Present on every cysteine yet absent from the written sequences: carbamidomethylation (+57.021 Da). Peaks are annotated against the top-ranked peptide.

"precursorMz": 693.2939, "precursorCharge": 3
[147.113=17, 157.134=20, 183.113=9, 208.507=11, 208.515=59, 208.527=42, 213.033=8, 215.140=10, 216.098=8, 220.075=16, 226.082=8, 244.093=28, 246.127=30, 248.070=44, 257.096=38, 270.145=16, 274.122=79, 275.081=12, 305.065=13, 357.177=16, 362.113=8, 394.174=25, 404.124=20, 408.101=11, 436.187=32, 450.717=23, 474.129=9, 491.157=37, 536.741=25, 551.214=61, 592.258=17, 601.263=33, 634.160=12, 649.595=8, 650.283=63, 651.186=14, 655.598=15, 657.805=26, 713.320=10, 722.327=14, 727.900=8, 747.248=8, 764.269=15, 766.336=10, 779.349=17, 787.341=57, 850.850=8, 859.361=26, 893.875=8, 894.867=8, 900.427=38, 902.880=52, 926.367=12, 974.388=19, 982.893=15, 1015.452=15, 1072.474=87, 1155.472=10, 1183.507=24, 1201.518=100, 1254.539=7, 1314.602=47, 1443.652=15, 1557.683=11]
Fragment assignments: 147.11 y1 +K, 436.19 y3 +CE, 551.21 y4 +D, 650.28 y5 +V, 787.34 y6 +H, 394.17 y6++, 900.43 y7 +L, 450.72 y7++, 1015.45 y8 +D, 1072.47 y9 +G, 536.74 y9++, 1201.52 y10 +E, 601.26 y10++, 1314.60 y11 +I, 657.81 y11++, 1443.65 y12 +E, 722.33 y12++, 1557.68 y13 +N, 779.35 y13++, 859.36 y14++ +C, 902.88 y15++ +S, 982.89 y16++ +C, 655.60 y16+++, 274.12 b2 +IC, 764.27 b6, 1183.51 y10-H2O, 592.26 y10-H2O++, 713.32 y12-H2O++, 850.85 y14-NH3++, 893.88 y15-H2O++, 974.39 y16-NH3++, 747.25 b6-NH3, 246.13 a2, 216.10 NE-CO internal, 220.08 CS-CO internal, 226.08 NE-H2O internal, 244.09 NE internal, 248.07 CS internal, 275.08 CN internal, 357.18 NEI internal, 362.11 SCN internal, 404.12 CNE internal, 408.10 CSC internal, 491.16 SCNE internal
Possible sequences: {"ICSCNEIEGDLHVDCEK": 0.99}
PTMs: only the fixed ones | Calculated mass: 2076.8551 Da | Error: +2.3 ppm | Intensity explained: 79% | Bond coverage: 15 of 16 | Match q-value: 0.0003 | Protein: SLIT and NTRK-like protein 1 (Slitrk1, Q810C1) | Residues: 28-44 | Taxon: Mus musculus | Measured neutral mass: 2076.860 Da | Stretches of unproven order: C15-E16

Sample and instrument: The analysed material came from Mus musculus. Protease used: trypsin. The fragmentation method was HCD, and the measurements were made on Q Exactive HF.